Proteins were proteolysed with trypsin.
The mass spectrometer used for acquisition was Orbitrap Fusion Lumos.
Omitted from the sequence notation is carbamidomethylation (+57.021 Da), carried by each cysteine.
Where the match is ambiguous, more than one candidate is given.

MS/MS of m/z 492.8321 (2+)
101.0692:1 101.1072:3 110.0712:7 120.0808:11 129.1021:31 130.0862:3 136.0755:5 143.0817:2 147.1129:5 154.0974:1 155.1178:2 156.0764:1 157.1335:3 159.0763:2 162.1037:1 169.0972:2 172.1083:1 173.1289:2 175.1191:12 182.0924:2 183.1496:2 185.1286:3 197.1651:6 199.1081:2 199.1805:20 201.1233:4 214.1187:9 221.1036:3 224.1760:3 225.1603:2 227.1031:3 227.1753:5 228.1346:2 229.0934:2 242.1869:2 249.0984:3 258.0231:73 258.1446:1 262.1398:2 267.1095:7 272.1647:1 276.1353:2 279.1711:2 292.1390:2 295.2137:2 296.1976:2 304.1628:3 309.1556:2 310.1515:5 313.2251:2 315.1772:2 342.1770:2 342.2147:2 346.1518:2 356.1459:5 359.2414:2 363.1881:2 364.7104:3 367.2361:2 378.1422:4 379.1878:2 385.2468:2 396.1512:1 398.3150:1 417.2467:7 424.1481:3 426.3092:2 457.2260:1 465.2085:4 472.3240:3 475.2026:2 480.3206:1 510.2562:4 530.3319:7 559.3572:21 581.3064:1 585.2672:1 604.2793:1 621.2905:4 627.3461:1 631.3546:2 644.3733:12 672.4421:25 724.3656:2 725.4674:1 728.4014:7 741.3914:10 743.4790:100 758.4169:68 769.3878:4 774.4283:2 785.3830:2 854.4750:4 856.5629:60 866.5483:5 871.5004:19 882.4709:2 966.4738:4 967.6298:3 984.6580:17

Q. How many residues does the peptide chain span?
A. 9 amino acid residues.

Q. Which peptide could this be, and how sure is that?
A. KLALSILAR 0.99

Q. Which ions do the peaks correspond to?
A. y(7) at 743.4790, y(8) at 856.5629, y(6) at 672.4421, y(5) at 559.3572, p at 984.6580, y(1) at 175.1191, y(4) at 472.3240, b(2)-H2O at 224.1760, a(1) at 101.1072, b(2) at 242.1869, b(3)-NH3 at 296.1976, b(3)-H2O at 295.2137, b(3) at 313.2251, internal LALS at 385.2468, y(3) at 359.2414, b(2)-NH3 at 225.1603, y(3)-NH3 at 342.2147, b(4) at 426.3092, a(4) at 398.3150, y(7)-H2O at 725.4674
Another precursor seems to contribute: LLNNLLER (2+), giving b(2) at 227.1753, y(2) at 304.1628, y(3) at 417.2467, y(4) at 530.3319, y(5) at 644.3733, y(6) at 758.4169, y(7) at 871.5004